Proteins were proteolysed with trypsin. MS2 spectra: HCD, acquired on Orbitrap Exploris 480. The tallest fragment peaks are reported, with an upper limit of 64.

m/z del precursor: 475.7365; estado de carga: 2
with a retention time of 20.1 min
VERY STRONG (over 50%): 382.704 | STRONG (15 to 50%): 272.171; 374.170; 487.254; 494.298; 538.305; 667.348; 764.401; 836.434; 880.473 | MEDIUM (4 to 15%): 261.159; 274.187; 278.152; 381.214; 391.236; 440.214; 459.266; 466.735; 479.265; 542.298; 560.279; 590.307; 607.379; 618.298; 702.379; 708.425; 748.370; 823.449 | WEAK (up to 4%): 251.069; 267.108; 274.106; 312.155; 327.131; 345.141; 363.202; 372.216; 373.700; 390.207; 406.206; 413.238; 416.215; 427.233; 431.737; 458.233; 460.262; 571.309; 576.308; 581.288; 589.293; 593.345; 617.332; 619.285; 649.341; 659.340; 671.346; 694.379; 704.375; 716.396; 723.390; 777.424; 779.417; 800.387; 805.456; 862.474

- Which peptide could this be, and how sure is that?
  {"ADPEFLMK": "very high"}

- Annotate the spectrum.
  278.15 is y2, 391.24 is y3, 538.31 is y4, 667.35 is y5, 764.40 is y6, 382.70 is y6²⁺, 440.21 is y7²⁺, 649.34 is y5-H2O, 373.70 is y6-H2O²⁺, 466.74 is precursor-H2O²⁺, 261.16 is internal FL, 374.17 is internal PEF, 487.25 is internal PEFL, 618.30 is internal PEFLM
Another precursor seems to contribute: AGDTILFSK, charge 2, m/z 476.26; its peaks: 345.14 is b4, 381.21 is y3, 494.30 is y4, 571.31 is b6, 607.38 is y5, 708.43 is y6, 823.45 is y7, 880.47 is y8